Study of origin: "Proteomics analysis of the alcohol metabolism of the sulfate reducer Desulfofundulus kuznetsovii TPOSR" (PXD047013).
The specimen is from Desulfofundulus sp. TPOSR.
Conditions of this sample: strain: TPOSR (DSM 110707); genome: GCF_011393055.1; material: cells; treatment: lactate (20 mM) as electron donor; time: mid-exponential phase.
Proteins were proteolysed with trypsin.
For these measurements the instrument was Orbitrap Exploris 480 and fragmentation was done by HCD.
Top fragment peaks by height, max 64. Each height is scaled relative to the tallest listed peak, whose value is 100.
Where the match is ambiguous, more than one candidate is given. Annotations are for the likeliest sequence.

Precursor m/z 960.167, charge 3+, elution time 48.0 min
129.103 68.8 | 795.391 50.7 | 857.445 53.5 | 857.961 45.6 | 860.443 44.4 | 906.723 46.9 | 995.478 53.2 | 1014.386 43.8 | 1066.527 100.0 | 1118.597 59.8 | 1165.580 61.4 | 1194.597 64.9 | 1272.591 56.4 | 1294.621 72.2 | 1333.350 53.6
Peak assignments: y7 795.391, b16 2+ 857.445, y9 995.478, y10 1066.527, y11 1165.580, y12 1294.621
Sequences that fit:
- IGIETEGKDDITLAKEVAEAALADYSR: 60%